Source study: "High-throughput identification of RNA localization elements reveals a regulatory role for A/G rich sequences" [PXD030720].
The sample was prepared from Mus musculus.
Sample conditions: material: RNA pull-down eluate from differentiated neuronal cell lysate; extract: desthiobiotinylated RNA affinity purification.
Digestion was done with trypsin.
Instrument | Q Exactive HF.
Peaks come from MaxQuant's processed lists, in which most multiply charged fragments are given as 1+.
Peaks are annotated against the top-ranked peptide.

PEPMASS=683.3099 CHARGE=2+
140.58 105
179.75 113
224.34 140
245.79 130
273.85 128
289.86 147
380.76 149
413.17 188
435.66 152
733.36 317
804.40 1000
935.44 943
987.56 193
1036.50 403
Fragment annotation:
y6: 733.36
y7: 804.40
y8: 935.44
y9: 1036.50
b4-18: 413.17
Peptide candidates:
1. EEATMANEALMR, strong, 90%
Calculated monoisotopic mass: 1364.6064 Da
Precursor mass error: -0.9 ppm
Matched intensity: 69%
Bonds covered: 4 of 11
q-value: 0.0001
Source protein: Merlin (Nf2, P46662)
Protein positions: 365-376
Species: Mus musculus